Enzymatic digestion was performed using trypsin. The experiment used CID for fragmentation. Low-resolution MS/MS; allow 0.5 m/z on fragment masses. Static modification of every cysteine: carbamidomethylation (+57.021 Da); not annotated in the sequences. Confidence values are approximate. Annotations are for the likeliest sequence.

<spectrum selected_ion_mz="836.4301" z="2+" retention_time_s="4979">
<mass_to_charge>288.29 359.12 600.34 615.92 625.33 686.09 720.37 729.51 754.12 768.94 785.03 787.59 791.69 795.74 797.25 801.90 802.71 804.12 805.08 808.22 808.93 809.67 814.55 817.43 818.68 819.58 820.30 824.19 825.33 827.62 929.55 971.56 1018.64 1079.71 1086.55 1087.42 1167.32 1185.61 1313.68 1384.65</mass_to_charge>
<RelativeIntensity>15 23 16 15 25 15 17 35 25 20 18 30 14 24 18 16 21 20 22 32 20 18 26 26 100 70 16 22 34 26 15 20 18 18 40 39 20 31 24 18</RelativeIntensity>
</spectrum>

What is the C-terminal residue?
R (arginine).

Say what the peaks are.
y2 +LR (288.29); y3 +A (359.12); y5 +QL (600.34); y6 +E (729.51); y8 +EI (971.56); y9 +D (1086.55); y10 +V (1185.61); b12 (1313.68); b13 +A (1384.65); precursor-H2O++ (827.62)

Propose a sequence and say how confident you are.
ANSDVVDEIEQLALR (prob. 99%)